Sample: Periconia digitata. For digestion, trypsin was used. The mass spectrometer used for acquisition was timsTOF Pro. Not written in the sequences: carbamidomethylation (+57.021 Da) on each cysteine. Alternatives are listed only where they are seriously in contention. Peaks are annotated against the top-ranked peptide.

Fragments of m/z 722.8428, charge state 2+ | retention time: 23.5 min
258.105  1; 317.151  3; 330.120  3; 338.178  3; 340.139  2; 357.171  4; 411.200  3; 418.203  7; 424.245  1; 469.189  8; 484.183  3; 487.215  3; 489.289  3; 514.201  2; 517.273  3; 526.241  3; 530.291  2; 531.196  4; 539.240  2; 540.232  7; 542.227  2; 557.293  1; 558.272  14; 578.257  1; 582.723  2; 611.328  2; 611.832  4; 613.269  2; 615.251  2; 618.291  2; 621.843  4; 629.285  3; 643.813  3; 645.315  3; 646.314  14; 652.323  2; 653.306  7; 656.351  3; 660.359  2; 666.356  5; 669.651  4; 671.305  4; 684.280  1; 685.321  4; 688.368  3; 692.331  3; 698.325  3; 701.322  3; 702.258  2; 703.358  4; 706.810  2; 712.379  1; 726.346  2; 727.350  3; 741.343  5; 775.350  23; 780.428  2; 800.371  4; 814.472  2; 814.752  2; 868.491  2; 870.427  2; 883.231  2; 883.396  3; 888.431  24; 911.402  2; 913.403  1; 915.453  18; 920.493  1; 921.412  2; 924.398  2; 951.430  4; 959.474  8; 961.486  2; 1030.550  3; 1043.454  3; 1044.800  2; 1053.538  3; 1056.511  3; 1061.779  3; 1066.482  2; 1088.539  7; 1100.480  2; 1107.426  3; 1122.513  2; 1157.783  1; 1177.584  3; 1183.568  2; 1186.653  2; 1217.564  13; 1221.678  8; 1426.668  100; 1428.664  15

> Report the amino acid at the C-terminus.
Arginine, i.e. R.

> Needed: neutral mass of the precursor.
Mass (neutral) 1443.671 Da, computed as (m/z − 1.00728) × 2.

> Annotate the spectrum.
y3+ +ENR	418.20
y4+ +V	517.27
y5+ +E	646.31
y6+ +E	775.35
y7+ +L	888.43
y8+ +A	959.47
y9+ +E	1088.54
y10+ +E	1217.56
b3+ +QVE	357.17
y5-NH3+	629.29
y7-H2O+	870.43
b4-NH3+	469.19
b5-H2O+	539.24
b5-NH3+	540.23
b6-H2O+	652.32
b6-NH3+	653.31
b8-NH3+	911.40

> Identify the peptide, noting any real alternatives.
  QVEEALEEVENR, very strong, 99%

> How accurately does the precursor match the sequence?
The theoretical m/z is 722.8494, which gives an error of -9.1 ppm.

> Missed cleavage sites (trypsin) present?
None.